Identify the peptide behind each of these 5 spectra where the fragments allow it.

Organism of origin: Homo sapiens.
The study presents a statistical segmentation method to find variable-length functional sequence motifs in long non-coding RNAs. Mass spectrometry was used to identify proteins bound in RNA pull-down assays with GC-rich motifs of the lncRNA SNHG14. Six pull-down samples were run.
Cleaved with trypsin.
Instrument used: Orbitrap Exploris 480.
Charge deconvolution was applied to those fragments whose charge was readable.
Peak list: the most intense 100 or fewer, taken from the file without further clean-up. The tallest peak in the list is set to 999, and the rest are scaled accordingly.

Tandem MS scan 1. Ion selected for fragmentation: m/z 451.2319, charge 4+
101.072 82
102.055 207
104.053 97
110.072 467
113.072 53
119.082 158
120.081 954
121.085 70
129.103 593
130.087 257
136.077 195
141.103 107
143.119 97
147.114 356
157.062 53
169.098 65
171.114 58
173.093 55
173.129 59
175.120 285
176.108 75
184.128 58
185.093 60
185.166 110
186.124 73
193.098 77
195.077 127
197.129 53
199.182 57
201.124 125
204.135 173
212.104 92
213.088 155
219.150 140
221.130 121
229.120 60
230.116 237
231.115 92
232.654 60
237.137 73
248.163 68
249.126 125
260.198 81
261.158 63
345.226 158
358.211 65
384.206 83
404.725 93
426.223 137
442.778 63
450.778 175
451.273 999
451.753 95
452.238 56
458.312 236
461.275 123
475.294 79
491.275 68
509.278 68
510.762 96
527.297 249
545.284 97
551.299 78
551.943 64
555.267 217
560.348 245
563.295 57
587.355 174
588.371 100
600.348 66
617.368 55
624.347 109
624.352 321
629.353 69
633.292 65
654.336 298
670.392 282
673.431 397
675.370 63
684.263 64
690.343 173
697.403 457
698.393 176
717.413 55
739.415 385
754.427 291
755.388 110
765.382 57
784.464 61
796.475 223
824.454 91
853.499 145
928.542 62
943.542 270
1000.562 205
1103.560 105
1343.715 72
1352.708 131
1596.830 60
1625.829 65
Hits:
1. (+57.02)-NDTKEDVFVHQTAIK	50%
2. NDTK(+57.02)EDVFVHQTAIK	10%
3. NDTKEDVFVH(+57.02)QTAIK	5%
Annotation (top candidate):
147.11: y1
260.20: y2
560.35: y5
697.40: y6
796.48: y7
943.54: y8
129.10: y1-H2O
130.09: y1-NH3
384.21: FVH internal
101.07: immonium Q
102.06: immonium E
110.07: immonium H
120.08: immonium F
121.09: immonium F 13C

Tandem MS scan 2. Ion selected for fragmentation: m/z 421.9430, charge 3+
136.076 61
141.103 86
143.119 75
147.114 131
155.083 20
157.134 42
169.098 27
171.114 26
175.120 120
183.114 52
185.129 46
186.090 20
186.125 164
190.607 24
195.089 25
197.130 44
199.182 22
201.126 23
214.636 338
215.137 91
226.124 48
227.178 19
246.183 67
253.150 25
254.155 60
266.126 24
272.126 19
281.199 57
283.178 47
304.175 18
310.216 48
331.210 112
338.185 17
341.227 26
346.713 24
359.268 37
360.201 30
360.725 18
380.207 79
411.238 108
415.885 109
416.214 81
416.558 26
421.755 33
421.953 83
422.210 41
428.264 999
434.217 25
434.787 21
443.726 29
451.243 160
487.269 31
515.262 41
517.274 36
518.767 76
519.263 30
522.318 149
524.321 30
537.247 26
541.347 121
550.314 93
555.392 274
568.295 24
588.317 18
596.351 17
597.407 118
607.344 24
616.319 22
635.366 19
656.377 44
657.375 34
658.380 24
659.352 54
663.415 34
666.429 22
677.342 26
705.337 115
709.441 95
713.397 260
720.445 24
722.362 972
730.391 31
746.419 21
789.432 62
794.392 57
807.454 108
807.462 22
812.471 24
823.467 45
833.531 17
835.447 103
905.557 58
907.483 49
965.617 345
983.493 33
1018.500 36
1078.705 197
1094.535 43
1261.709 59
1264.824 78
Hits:
1. GKLPK(+57.02)QPVIVK	75%
Annotation:
147.11: y1
246.18: y2
359.27: y3
555.39: y5
434.79: y7^2
965.62: y8
1078.71: y9
186.13: b2
709.44: b6
905.56: b8
666.43: y6-NH3
169.10: b2-NH3
281.20: b3-H2O
141.10: b3-H2O^2
346.71: b6-NH3^2
310.22: PVI internal
411.24: PK(+57.02)Q internal
524.32: LPK(+57.02)Q internal
720.45: PK(+57.02)QPVI internal

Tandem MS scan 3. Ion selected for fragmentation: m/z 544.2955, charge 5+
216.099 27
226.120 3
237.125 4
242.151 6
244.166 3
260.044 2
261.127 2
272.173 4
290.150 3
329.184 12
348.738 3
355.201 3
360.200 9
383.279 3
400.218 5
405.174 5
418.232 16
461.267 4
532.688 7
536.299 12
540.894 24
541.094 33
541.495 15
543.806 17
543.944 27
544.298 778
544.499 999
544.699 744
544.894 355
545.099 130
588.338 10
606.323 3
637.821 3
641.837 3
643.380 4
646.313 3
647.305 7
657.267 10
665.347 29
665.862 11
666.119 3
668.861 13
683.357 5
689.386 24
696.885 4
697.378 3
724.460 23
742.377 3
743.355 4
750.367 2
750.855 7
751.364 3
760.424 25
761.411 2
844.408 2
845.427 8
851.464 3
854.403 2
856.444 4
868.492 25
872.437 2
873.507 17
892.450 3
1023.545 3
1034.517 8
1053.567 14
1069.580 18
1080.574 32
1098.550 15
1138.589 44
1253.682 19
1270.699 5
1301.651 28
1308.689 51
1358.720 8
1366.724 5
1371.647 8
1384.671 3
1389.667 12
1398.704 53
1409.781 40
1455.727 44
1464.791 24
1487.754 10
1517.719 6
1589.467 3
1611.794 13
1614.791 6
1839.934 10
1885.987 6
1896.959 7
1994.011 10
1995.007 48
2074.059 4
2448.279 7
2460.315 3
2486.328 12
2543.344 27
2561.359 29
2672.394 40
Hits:
1. RLLGQRPGPYDRPIGGR(+28.03)GGYYGAGR	85%
Annotation:
360.20: y4
743.36: y7
1098.55: y11
606.32: y12^2
1308.69: y13
1464.79: y14
1839.93: y17
1896.96: y18
1994.01: y19
665.35: y19^3
2448.28: y23
2561.36: y24
383.28: b3
724.46: b6
1253.68: b11
1409.78: b12
2486.33: b23
2543.34: b24
696.89: b12-NH3^2
540.89: precursor-NH3^5
544.30: precursor^5
541.09: precursor-NH3^5 13C
544.50: precursor^5 13C
544.70: precursor^5 13C2

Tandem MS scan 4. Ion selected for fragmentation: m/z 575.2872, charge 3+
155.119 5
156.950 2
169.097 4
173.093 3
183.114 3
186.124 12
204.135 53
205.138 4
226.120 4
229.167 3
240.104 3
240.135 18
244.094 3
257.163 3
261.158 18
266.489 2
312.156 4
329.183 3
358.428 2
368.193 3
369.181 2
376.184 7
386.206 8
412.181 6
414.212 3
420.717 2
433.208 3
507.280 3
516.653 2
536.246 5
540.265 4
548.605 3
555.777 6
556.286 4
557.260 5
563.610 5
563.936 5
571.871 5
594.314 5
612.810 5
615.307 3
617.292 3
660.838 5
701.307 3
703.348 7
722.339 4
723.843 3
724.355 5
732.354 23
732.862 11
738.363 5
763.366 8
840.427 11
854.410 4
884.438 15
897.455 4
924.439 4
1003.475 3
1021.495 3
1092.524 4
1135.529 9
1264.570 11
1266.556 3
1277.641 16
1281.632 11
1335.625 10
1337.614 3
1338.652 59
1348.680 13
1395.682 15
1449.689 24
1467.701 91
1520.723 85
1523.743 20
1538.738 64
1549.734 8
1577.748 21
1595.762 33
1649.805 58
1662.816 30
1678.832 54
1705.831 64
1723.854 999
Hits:
1. (+57.02)-KAEGGGGGGRPGAPAAGDGK	30%
2. K(+57.02)AEGGGGGGRPGAPAAGDGK	10%
Annotation (top candidate):
204.14: y2
376.18: y4
615.31: y7
840.43: y10
420.72: y10^2
612.81: y15^2
1281.63: y16
1338.65: y17
1467.70: y18
1538.74: y19
186.12: b1
257.16: b2
386.21: b3
884.44: b10
1277.64: b15
1348.68: b16
703.35: b17^2
1520.72: b18
1577.75: b19
1449.69: y18-H2O
240.14: b2-NH3
368.19: b3-H2O
369.18: b3-NH3
1021.50: b12-NH3
1092.52: b13-NH3
229.17: a2
1723.85: precursor
226.12: PGA internal
244.09: EGG internal
412.18: PAAGD internal
205.14: y2 13C

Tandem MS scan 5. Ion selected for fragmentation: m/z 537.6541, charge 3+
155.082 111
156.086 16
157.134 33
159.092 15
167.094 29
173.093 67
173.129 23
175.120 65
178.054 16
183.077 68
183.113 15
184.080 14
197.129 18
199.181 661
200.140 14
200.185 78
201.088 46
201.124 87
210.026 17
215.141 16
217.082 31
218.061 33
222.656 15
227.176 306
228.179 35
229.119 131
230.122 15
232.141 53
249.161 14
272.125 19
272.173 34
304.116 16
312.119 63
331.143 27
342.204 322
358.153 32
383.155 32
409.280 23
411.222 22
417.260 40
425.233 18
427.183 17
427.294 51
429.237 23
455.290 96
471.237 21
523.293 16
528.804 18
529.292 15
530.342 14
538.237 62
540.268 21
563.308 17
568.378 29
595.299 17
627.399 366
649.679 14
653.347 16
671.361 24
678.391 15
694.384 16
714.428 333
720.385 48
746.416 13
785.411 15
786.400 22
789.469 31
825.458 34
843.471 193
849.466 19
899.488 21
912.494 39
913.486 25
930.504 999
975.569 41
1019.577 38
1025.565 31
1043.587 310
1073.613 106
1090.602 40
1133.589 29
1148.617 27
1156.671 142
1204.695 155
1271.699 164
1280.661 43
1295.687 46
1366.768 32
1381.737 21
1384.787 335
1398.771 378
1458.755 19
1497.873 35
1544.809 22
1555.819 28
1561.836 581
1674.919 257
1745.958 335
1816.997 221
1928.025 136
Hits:
1. IILDLISESPIK(+57.02)GR	90%
Annotation:
175.12: y1
232.14: y2
417.26: y3
530.34: y4
627.40: y5
714.43: y6
843.47: y7
930.50: y8
1043.59: y9
1156.67: y10
1271.70: y11
1384.79: y12
1497.87: y13
227.18: b2
455.29: b4
568.38: b5
825.46: y7-H2O
912.49: y8-H2O
913.49: y8-NH3
1366.77: y12-H2O
199.18: a2
427.29: a4
173.13: IS-CO internal
183.11: IS-H2O internal
201.12: IS internal
217.08: SE internal
229.12: LD internal
304.12: SES internal
342.20: ILD internal
429.24: DLIS internal
200.19: a2 13C
228.18: b2 13C
230.12: LD internal 13C